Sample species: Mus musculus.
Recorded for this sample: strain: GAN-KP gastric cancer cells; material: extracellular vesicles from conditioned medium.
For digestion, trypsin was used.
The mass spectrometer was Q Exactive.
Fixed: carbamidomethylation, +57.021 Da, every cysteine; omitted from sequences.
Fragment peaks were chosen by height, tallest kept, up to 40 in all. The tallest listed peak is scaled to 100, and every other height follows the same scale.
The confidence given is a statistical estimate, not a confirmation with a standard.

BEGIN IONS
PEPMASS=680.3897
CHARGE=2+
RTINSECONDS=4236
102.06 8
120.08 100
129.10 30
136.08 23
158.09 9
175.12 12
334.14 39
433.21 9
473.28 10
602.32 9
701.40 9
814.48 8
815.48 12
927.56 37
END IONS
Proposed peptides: {"DAFVILVENALR": "very strong"}
Molecular formula: C62H102N16O18
Matched intensity: 79%
Bond coverage: 7 of 11
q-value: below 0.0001
Protein: Choline transporter-like protein 1 (Slc44a1, Q6X893)
Precursor neutral mass: 1358.765 Da
Assignments:
175.12	y1
473.28	y4
602.32	y5
701.40	y6
814.48	y7
927.56	y8
334.14	b3
433.21	b4
158.09	y1-NH3
102.06	E immonium
120.08	F immonium